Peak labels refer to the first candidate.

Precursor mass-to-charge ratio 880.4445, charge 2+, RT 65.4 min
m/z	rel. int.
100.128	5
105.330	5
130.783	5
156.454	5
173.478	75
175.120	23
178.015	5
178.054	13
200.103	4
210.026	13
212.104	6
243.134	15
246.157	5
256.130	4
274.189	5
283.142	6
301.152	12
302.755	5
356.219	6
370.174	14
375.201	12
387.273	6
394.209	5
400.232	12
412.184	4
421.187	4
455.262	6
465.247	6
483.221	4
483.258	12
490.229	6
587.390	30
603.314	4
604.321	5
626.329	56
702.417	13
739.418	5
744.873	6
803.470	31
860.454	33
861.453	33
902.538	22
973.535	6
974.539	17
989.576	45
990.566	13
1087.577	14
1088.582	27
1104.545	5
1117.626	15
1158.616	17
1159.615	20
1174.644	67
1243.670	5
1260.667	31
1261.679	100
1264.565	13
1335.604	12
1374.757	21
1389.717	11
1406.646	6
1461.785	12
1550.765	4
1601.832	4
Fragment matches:
m/z 175.120: y1 +R
m/z 246.157: y2 +A
m/z 375.201: y3 +E
m/z 490.229: y4 +D
m/z 603.314: y5 +I
m/z 860.454: y8 +GSI
m/z 973.535: y9 +L
m/z 1087.577: y10 +N
m/z 1158.616: y11 +A
m/z 301.152: b4
m/z 283.142: b4-H2O
m/z 483.221: b6-H2O
m/z 861.453: y8+i
m/z 1159.615: y11+i
Leading candidate: ATAGAETANLGSIIDEAR (90%)
Modified residues: none; Chemical formula: C72H122N22O29; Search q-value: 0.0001; Protein's organism: Nitratidesulfovibrio vulgaris; Neutral mass: 1758.874 Da; Stretches of unproven order: A1-G4, A5-T7, G11-I13

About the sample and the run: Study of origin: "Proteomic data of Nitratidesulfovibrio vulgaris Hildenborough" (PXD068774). Species of origin: Nitratidesulfovibrio vulgaris str. Hildenborough. Sample details: strain: Hildenborough DSM 644; material: whole cell pellet; treatment: no sulfamethoxazole; dose: 0 µM; medium: hydrogen, acetate, sulfate; time: day 31, late stationary phase; extract: tryptic digest of crude extract. Proteins were digested with trypsin. Setup: Orbitrap Fusion, HCD.